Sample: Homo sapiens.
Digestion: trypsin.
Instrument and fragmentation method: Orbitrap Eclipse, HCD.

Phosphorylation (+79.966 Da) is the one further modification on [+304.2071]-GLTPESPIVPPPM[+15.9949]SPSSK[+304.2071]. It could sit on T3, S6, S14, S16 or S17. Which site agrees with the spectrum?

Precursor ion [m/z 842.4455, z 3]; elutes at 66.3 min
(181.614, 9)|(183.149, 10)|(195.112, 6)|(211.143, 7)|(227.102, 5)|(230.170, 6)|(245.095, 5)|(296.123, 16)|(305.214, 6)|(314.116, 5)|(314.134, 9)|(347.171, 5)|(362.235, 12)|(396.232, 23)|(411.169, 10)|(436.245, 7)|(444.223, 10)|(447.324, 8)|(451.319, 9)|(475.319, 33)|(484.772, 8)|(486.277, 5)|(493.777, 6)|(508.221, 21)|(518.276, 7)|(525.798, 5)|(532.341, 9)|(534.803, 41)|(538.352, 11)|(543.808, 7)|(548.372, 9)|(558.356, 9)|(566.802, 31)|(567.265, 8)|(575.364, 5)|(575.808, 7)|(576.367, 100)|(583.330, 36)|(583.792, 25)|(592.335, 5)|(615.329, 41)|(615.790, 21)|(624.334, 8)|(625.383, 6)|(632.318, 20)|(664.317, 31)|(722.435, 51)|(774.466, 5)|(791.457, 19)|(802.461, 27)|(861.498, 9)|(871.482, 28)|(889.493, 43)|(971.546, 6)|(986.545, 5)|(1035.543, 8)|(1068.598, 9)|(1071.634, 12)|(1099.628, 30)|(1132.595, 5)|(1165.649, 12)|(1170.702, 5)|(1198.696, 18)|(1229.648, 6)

S14 fits y3 at 625.383 and y4 at 722.435; the alternative, S16, fails to. y2 at 538.352, y3 at 625.383 and y4 at 722.435 can be explained by S14 but not by S17. Looking at y9 2+ at 664.317, b6 at 889.493 and b8 at 1099.628, the match is with S14, not with S6. Localized to S14: [+304.2071]-GLTPESPIVPPPM[+15.9949]S[+79.9663]PSSK[+304.2071].

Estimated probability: 99%
Fragment matches: y1 (451.319), y2 (538.352), y3 (625.383), y4 (722.435), y7 2+ (567.265), y8 2+ (615.790), y9 2+ (664.317), b1 (362.235), b2 (475.319), b3 (576.367), b5 (802.461), b6 (889.493), b7 (986.545), b8 (1099.628), b9 (1198.696), y5-H3PO4 (791.457), y5-H3PO4 2+ (396.232), y7-H3PO4 (1035.543), y7-H3PO4 2+ (518.276), y8-H3PO4 (1132.595), y8-H3PO4 2+ (566.802), y8-CH4SO 2+ (583.792), y9-H3PO4 (1229.648), y9-H3PO4 2+ (615.329), y9-CH4SO 2+ (632.318), b3-H2O (558.356), b6-H2O (871.482), a2 (447.324), a3 (548.372), a5 (774.466), a6 (861.498), a8 (1071.634), a9 (1170.702), internal PI-CO (183.149), internal PP (195.112), internal PI (211.143), internal PE (227.102), internal PM[+15.9949] (245.095), internal PES-H2O (296.123), internal PES (314.134), whole tag (305.214)